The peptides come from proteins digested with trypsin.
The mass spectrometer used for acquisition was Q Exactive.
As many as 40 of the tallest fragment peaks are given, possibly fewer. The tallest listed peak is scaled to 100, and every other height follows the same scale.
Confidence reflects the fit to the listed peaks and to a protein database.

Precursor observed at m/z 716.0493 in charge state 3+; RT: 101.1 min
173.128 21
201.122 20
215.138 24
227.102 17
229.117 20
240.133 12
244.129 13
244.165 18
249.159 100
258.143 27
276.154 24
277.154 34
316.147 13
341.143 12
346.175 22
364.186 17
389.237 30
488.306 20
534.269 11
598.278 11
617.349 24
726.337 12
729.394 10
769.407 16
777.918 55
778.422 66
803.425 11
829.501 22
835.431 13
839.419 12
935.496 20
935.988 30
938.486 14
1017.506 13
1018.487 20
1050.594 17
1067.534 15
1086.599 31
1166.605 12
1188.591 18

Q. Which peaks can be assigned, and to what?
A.
y(2): 276.15
y(3): 389.24
y(4): 488.31
y(5): 617.35
y(7): 829.50
y(9): 1086.60
y(12)^2: 729.39
y(13)^2: 777.92
y(14)^2: 835.43
y(16)^2: 935.50
b(2): 277.15
b(3): 364.19
b(16)^2: 935.99
y(2)-H2O: 258.14
y(13)-NH3^2: 769.41
b(3)-H2O: 346.18
a(2): 249.16
int. SL-CO: 173.13
int. SL: 201.12
int. PE: 227.10
int. LD: 229.12
int. SLD: 316.15
int. PEN: 341.14
int. PENKE: 598.28
int. PENKEQ: 726.34
y(13)^2 M+1: 778.42

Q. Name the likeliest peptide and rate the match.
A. LYSLDPENKEQLVEVIEK
Match probability: 99%

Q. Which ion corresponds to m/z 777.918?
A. The ion observed at m/z 777.918 is y(13)^2. It represents the last 13 residues (PENKEQLVEVIEK), charge 2+.

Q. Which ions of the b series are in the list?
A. b2, b3 and b16.

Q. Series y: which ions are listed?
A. y2, y3, y4, y5, y7, y9, y12, y13, y14 and y16.

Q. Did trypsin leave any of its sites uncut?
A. Total missed: 1 (after K9).